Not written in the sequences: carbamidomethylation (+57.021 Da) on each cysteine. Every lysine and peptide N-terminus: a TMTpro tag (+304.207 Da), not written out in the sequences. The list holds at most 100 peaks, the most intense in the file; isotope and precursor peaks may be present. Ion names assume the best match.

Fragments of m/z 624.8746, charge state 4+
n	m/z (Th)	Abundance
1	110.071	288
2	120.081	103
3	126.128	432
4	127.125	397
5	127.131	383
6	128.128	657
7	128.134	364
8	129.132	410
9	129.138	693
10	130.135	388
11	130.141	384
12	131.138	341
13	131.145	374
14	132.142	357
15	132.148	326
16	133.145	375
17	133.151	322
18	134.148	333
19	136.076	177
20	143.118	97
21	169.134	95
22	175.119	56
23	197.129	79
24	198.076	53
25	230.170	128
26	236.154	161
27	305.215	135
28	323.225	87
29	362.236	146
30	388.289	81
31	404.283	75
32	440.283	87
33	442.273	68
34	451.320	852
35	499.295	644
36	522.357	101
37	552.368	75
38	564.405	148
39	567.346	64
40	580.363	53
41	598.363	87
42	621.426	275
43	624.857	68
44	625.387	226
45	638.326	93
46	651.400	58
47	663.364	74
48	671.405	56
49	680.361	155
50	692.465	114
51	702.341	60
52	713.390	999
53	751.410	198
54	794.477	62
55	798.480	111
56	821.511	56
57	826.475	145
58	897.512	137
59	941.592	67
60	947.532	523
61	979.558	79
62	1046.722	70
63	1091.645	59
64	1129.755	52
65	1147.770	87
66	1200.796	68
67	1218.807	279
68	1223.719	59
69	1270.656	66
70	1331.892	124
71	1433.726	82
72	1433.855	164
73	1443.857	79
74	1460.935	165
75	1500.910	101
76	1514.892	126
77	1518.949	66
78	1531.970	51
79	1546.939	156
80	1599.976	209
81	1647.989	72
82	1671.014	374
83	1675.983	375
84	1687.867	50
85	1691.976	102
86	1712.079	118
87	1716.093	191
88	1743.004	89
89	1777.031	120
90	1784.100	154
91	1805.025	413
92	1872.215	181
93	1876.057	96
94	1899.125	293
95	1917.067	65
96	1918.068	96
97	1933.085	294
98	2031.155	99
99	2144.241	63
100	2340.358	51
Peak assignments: 451.32 y1, 564.41 y2, 621.43 y3, 692.47 y4, 821.51 y5, 1500.91 y11, 1599.98 y12, 1671.01 y13, 1784.10 y14, 1899.13 y15, 362.24 b1, 499.30 b2, 598.36 b3, 713.39 b4, 826.48 b5, 897.51 b6, 1223.72 b9, 1433.86 b11, 1546.94 b12, 1675.98 b13, 1805.03 b14, 1876.06 b15, 1933.09 b16, 798.48 a5, 1518.95 a12, 1647.99 a13, 1777.03 a14, 110.07 imm H, 305.22 tag ion, 126.13 reporter ion, 127.13 reporter ion, 127.13 reporter ion, 128.13 reporter ion, 128.13 reporter ion, 129.13 reporter ion, 129.14 reporter ion, 130.14 reporter ion, 130.14 reporter ion, 131.14 reporter ion, 131.15 reporter ion, 132.14 reporter ion, 132.15 reporter ion, 133.15 reporter ion, 133.15 reporter ion, 134.15 reporter ion
Proposed peptide: GHVDIAVARPLIEEAGLK
Match confidence: 0.99
Competing matches: none in contention
Monoisotopic mass: 2495.4721 Da | Backbone bonds with an ion: 15 of 17 | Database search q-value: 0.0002 | Neutral mass: 2495.469 Da

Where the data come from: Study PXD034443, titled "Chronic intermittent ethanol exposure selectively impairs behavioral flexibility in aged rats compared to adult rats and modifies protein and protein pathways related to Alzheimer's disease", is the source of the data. The sample under study is from Rattus norvegicus. Sample conditions: material: hippocampus; time: young adult (8 weeks old at start); tmt mix: ethanol gavage and water gavage rats; fraction: 5. Cleavage enzyme: trypsin. Tandem mass spectra were obtained on Q Exactive HF.